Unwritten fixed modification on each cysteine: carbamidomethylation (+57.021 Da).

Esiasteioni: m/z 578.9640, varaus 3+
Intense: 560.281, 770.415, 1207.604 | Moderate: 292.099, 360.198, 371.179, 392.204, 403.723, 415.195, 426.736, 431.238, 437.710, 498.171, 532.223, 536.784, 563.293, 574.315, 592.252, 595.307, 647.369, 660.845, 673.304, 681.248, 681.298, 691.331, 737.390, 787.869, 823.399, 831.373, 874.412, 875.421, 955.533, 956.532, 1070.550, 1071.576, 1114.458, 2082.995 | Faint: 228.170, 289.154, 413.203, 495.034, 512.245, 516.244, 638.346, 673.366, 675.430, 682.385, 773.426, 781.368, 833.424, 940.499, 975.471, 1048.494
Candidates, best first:
#1 VEWLHDGKPLEAANR: very strong, 99%
Modified residues: none
Calculated mass: 1733.8849 Da
Bond coverage: 9 of 14
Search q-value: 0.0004
Neutral mass: 1733.870 Da
Stretches of unproven order: V1-W3, G7-K8, A13-R15
Fragment ions:
- y7, 770.415
- y11, 1207.604
- y5, 560.281
- y4, 431.238
- y10, 1070.550
- y9, 955.533
- y11-H2O++, 595.307
- b3, 415.195
- y3, 360.198
- y12++, 660.845
- y6, 673.366

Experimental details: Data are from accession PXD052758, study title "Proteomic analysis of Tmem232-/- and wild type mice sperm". The analysed material came from Mus musculus. Sample details: material: sperm from caudal epididymis; time: 8 weeks old; multiplexed genotypes: Tmem232 knockout and wild type. The digestion used trypsin. Data were collected on timsTOF Pro. Note that fragments of known charge are reported as if singly charged.